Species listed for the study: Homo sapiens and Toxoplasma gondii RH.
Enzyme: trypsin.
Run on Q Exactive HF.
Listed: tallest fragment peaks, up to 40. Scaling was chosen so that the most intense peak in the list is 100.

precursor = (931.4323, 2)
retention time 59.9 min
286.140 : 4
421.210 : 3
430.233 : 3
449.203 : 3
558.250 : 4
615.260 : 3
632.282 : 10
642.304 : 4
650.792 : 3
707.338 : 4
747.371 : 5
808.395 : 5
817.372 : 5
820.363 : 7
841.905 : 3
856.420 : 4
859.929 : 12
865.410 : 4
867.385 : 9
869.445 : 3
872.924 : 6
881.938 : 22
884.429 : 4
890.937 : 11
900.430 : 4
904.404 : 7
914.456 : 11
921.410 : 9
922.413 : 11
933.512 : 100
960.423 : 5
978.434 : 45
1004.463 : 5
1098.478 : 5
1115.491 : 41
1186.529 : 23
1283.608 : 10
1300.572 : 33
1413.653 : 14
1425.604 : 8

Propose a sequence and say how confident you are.
DIGYINAHGTSTPMNDR (very high)

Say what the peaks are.
b3 286.140, a4 421.210, b4 449.203, y10(2+) 558.250, y5-NH3 615.260, y5 632.282, y12(2+) 650.792, y13(2+) 707.338, b7 747.371, y15(2+) 817.372, y7 820.363, y16-NH3(2+) 865.410, b8 884.429, y8 921.410, y9-H2O 960.423, y9 978.434, y10 1115.491, y11 1186.529, y12 1300.572, y13 1413.653

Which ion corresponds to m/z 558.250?
It is y10(2+) at m/z 558.250: the last 10 residues (HGTSTPMNDR), charge 2+.

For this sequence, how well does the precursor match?
That is an error of +4.1 ppm, since the calculated m/z is 931.4285.